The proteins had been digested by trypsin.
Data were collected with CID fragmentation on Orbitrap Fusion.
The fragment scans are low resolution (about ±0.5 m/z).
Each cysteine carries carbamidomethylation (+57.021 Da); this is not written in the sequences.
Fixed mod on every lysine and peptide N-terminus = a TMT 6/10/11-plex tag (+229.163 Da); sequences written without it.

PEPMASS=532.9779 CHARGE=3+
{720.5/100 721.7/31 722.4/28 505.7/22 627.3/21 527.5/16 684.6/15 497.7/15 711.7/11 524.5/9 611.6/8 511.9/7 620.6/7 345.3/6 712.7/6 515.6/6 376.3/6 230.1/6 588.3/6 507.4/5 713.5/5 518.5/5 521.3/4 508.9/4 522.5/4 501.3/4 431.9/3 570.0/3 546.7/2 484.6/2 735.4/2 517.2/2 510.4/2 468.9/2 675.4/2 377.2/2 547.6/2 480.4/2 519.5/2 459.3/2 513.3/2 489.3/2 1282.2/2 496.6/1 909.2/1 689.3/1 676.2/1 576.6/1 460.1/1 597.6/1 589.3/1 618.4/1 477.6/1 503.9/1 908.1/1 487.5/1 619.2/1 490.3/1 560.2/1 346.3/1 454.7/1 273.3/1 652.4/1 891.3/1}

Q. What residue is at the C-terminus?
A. Lysine (K)

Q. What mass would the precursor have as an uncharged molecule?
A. M = (m/z − 1.00728) × 3 = 1595.912 Da.

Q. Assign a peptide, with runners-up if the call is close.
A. DNEFKEK (99%)

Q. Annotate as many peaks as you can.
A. 376.3 y1; 431.9 y3++; 505.7 y4++; 570.0 y5++; 627.3 y6++; 345.3 b1; 588.3 b3; 735.4 b4; 546.7 b5++; 611.6 b6++; 377.2 y1 M+1; 589.3 b3 M+1

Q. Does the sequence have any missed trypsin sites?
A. The missed-cleavage count is 1, with no cut after K5.

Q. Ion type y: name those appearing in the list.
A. y1, y3, y4, y5 and y6.